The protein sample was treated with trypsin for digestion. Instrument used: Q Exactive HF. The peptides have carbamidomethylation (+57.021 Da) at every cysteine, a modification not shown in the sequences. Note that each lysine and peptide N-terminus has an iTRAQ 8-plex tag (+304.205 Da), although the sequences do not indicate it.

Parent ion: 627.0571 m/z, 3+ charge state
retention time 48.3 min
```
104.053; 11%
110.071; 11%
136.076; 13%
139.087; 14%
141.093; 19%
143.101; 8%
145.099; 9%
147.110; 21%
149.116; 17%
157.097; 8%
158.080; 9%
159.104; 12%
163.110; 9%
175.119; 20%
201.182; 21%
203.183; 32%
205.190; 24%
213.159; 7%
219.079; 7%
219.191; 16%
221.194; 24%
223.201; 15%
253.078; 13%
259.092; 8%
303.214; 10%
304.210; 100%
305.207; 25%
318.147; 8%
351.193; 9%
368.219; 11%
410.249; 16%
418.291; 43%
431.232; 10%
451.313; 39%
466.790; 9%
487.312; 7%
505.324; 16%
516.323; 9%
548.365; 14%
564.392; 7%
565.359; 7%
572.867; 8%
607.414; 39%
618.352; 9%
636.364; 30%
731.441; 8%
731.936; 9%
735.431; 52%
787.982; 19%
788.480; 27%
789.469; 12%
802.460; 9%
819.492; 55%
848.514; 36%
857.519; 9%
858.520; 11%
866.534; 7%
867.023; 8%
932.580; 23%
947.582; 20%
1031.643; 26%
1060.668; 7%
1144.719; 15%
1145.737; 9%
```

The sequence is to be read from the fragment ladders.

The precursor is at m/z 627.0571, its charge is 3+, and its neutral mass is 1878.149 Da.

y fragments, read from the C-terminus, starting with one water and one proton (19.018):
y1 175.119: +156.101 = R
y2 607.414: +432.295 = K(+304.21)
y4 819.492: +212.078 = a gap that may be D + P (this step gives no order)
y5 932.580: +113.088 = L/I
y6 1031.643: +99.063 = V
y7 1144.719: +113.076 = L/I
Difference between MH+ and the last y ion: 734.44 = unidentified residues

b ladder (N-terminus first), start = proton (1.007):
b1 418.291: +417.284 = L/I with the terminal +304.21
b2 505.324: +87.033 = S
b3 636.364: +131.040 = M
b4 735.431: +99.067 = V
b5 848.514: +113.083 = L/I
b6 947.582: +99.068 = V
b7 1060.668: +113.086 = L/I

What the steps support is LSMVLVL[212.078 Da]KR; they leave the rest open. Any L could be I.

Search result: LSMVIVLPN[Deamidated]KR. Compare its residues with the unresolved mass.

- PN[Deamidated]: calculated 212.080, observed 212.078
Peptide mass: 1878.159 Da (calculated).

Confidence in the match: 99%
Assigned peaks: 304.210: y2^2+, 819.492: y4, 735.431: b4, 418.291: b1, 607.414: y2, 848.514: b5, 636.364: b3, 1031.643: y6, 305.207: whole tag, 932.580: y5, 175.119: y1, 947.582: b6, 410.249: y4^2+, 505.324: b2, 1144.719: y7, 104.053: imm. M, 431.232: int. SMVI, 466.790: y5^2+, 731.936: y10^2+ M+1, 802.460: y4-NH3, 618.352: b3-H2O, 516.323: y6^2+, 572.867: y7^2+, 731.441: y10^2+, 318.147: int. SMV, 487.312: b2-H2O, 213.159: int. VI, 1060.668: b7, 219.079: int. SM